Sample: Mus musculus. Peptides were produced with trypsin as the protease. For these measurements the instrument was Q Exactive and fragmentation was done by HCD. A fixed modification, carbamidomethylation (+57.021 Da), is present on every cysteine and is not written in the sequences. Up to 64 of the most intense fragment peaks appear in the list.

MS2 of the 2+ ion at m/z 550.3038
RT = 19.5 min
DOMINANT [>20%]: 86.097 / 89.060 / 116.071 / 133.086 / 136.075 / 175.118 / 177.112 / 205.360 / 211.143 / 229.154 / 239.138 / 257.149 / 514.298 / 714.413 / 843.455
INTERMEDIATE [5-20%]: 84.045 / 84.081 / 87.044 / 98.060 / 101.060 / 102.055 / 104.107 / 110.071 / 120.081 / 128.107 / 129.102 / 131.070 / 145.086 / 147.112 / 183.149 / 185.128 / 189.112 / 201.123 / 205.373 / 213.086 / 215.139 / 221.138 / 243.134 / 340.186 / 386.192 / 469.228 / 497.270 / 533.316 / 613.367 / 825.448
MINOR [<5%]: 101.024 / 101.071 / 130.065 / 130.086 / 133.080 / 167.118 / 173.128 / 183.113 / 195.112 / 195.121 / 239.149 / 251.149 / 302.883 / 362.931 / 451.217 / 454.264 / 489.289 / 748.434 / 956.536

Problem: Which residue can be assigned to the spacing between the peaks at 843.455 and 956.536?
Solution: The difference is 113.081, which corresponds to leucine or isoleucine (L/I), residue mass 113.084.

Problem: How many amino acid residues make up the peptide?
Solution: Residues: 9.

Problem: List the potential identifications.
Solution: (ac)-TLETVPLER
Confidence: 85%
Other candidates: other (15%)

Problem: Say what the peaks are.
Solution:
229.154,a2
843.455,y7
514.298,y4
86.097,imm L/I
714.413,y6
211.143,internal PL
116.071,a1
175.118,y1
257.149,b2
239.138,b2-H2O
613.367,y5
497.270,y4-NH3
825.448,y7-H2O
183.149,internal PL-CO
84.045,imm E-H2O
386.192,b3
215.139,internal LE-CO
469.228,b4-H2O
102.055,imm E
340.186,internal PLE
243.134,internal LE
201.123,internal TV
956.536,y8
183.113,internal TV-H2O
173.128,internal TV-CO